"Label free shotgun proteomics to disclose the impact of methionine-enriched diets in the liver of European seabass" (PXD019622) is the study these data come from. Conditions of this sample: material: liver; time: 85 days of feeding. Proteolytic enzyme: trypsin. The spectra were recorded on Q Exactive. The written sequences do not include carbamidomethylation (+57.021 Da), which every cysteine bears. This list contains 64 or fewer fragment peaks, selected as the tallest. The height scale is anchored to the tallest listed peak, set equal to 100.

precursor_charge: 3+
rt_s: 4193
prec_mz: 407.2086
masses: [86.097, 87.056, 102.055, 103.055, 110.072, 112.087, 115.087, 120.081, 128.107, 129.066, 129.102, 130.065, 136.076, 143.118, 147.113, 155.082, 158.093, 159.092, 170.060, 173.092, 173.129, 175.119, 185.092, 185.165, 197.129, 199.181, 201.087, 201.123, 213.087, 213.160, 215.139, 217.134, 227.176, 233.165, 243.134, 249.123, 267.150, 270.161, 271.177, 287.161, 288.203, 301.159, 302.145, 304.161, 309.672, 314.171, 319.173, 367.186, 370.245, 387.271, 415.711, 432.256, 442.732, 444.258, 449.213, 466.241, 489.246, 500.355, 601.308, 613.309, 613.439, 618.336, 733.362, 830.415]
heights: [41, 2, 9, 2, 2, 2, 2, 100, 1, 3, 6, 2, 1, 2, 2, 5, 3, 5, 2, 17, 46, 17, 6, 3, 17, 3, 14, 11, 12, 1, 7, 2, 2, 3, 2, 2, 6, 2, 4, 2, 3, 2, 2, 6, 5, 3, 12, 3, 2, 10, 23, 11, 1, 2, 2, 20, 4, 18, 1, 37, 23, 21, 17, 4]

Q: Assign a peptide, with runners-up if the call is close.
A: ELFPDWKER
How sure: 99%
Alternatives: nothing close

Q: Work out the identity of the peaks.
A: imm F = 120.081, imm L/I = 86.097, y6++ = 415.711, y4 = 618.336, y5 = 733.362, y1 = 175.119, int PD = 213.087, y3 = 432.256, a1 = 102.055, a2 = 215.139, int PD-CO = 185.092, y2 = 304.161, imm W = 159.092, y4++ = 309.672, y6 = 830.415, y7++ = 489.246, y5++ = 367.186, y1-NH3 = 158.093, b2 = 243.134, y4-NH3++ = 301.159, imm R-NH3 = 112.087, y4-NH3 = 601.308
Probable co-eluting peptide: AELLVLR (2+), giving b2 = 201.087, y2 = 288.203, b3 = 314.171, y3 = 387.271, y4 = 500.355, y5 = 613.439